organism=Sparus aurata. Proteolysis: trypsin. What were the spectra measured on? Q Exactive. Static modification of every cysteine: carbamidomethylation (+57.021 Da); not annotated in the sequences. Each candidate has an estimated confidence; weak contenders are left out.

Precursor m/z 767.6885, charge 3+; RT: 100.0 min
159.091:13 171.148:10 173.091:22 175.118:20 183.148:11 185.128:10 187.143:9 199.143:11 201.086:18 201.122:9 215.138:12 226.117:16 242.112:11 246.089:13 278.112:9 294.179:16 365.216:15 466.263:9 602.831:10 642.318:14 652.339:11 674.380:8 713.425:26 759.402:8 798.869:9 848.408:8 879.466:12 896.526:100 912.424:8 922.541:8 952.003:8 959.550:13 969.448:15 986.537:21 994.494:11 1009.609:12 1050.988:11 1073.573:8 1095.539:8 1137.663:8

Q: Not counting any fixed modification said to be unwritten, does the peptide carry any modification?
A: Yes. Reportable: deamidation on N10.

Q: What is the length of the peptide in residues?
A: A total of 19 residues.

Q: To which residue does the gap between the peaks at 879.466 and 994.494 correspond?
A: The separation is 115.028, consistent with aspartate (D) at residue mass 115.027.

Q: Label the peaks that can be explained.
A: y2 at 294.179, y3 at 365.216, y4 at 466.263, y5 at 652.339, y7 at 879.466, y8 at 994.494, y9 at 1095.539, y13^2 at 798.869, y15^2 at 912.424, y16^2 at 969.448, y17^2 at 1050.988, b2 at 201.086, a2 at 173.091, immonium W at 159.091

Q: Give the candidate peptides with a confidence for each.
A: EAYNQVRDDN[Deamidated]TDINWTAFK
Conf.: probable, 90%

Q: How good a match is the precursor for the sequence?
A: By calculation the m/z is 767.6855, which means an error of +4.0 ppm.